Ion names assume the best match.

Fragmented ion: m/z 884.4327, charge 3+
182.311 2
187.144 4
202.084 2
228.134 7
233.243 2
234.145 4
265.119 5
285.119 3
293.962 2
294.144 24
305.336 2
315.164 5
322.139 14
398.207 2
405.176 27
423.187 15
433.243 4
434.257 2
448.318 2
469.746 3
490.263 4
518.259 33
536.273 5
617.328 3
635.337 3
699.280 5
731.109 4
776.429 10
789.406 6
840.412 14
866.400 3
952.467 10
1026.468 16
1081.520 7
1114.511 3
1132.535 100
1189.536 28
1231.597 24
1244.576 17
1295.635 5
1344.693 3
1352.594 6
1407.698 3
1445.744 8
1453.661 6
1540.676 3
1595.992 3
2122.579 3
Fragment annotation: no ion series assigned
Proposed peptide: unknown
Observed mass: 2650.276 Da

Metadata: The material is from Flavobacterium johnsoniae. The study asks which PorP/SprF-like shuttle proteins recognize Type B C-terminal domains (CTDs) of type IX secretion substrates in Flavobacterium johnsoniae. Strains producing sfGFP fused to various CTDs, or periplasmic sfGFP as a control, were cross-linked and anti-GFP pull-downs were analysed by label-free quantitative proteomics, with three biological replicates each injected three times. Sample conditions: strain: CJ1827 (streptomycin-resistant derivative of ATCC 17061); material: cell lysate; medium: Casitone Yeast Extract (CYE); extract: anti-GFP co-immunoprecipitation after DSSO cross-linking. The sample was digested using trypsin. Acquisition instrument: Q Exactive Plus. Note that fragments of known charge are reported as if singly charged.